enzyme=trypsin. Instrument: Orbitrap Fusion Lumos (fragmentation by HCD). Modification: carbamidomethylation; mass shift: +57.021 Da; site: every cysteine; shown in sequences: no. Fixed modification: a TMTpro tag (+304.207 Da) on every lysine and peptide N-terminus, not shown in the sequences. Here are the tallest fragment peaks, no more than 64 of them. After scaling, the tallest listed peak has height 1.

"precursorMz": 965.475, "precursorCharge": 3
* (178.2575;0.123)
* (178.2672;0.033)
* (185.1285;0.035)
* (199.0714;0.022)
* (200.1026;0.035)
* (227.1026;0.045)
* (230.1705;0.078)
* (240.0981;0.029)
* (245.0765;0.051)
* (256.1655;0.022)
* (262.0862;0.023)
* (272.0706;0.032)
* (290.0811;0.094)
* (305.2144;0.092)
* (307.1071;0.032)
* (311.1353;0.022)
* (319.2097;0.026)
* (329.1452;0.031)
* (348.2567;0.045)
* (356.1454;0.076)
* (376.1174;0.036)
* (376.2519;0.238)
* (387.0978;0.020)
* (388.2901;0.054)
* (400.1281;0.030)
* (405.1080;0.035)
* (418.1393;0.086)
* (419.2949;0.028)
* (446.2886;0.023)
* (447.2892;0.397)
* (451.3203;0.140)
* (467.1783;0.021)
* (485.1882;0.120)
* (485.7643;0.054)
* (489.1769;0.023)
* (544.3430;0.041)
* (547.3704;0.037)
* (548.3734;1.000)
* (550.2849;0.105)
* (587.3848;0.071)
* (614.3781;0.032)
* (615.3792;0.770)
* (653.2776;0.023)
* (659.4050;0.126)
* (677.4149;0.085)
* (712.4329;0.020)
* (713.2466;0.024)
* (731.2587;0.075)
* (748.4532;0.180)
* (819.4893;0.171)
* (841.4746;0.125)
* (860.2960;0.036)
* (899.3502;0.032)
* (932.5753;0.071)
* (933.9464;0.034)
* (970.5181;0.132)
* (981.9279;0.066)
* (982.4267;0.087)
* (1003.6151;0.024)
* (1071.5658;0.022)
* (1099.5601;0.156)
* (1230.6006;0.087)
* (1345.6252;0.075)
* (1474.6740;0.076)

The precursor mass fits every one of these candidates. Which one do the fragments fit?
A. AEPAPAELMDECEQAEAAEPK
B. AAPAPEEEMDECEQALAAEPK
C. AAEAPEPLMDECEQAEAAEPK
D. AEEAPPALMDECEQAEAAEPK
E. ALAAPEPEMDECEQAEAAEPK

Answer: B (AAPAPEEEMDECEQALAAEPK). The b and y ions that match come to 8 for A, 18 for B, 8 for C, 7 for D and 6 for E.

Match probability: 99%
Marked peaks:
* 185.1285 = AL internal
* 200.1026 = QA internal
* 227.1026 = PE internal
* 245.0765 = DE internal
* 256.1655 = ALA internal
* 262.0862 = EC-CO internal
* 272.0706 = EC-H2O internal
* 290.0811 = EC internal
* 305.2144 = cleaved tag
* 311.1353 = EQA-H2O internal
* 329.1452 = EQA internal
* 348.2567 = a1+
* 356.1454 = PEE internal
* 376.1174 = EMD internal
* 376.2519 = b1+
* 387.0978 = DEC-H2O internal
* 400.1281 = CEQ-H2O internal
* 405.1080 = DEC internal
* 418.1393 = CEQ internal
* 419.2949 = a2+
* 447.2892 = b2+
* 451.3203 = y1+
* 485.1882 = PEEE internal
* 489.1769 = CEQA internal
* 544.3430 = b3+
* 548.3734 = y2+
* 587.3848 = a4+
* 615.3792 = b4+
* 653.2776 = PAPEEE internal
* 659.4050 = y3-H2O+
* 677.4149 = y3+
* 712.4329 = b5+
* 731.2587 = PEEEMD internal
* 748.4532 = y4+
* 819.4893 = y5+
* 841.4746 = b6+
* 932.5753 = y6+
* 970.5181 = b7+
* 1003.6151 = y7+
* 1071.5658 = a8+
* 1099.5601 = b8+
* 1230.6006 = b9+
* 1345.6252 = b10+
* 1474.6740 = b11+